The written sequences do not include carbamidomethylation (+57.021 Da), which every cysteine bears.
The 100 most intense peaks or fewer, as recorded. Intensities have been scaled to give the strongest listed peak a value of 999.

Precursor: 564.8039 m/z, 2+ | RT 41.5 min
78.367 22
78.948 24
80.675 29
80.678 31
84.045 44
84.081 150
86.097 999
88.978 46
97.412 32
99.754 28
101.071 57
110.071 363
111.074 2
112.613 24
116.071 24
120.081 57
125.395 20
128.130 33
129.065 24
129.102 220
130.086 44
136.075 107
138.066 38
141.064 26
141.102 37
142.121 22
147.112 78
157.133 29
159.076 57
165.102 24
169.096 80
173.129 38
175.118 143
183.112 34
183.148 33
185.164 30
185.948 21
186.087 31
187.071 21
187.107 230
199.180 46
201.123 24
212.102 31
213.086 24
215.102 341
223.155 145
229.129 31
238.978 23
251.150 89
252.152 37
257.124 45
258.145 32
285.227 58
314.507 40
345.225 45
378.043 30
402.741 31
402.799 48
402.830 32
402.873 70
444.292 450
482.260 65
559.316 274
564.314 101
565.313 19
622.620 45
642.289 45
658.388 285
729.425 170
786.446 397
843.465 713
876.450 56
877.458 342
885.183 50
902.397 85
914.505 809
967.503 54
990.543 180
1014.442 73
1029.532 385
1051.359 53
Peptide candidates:
1. VDAGGAVDVGLR, probability 99%
Elemental formula: C47H81N15O17
Error: -0.2 ppm
Intensity explained: 60%
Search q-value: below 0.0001
Residues whose order the peaks leave open: G10-L11
Marked peaks: 86.097 = imm L/I | 101.071 = int(AG-CO) | 129.065 = int(AG) | 159.076 = int(DA-CO) | 175.118 = y1 | 186.087 = int(AGG) | 187.071 = int(DA) | 187.107 = a2 | 215.102 = b2 | 257.124 = int(AGGA) | 258.145 = a3 | 345.225 = y3 | 444.292 = y4 | 559.316 = y5 | 658.388 = y6 | 729.425 = y7 | 786.446 = y8 | 843.465 = y9 | 914.505 = y10 | 1029.532 = y11

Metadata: The sample analysed here came from Schistosoma mansoni. The peptides result from digestion with trypsin. MS instrument: Q Exactive HF.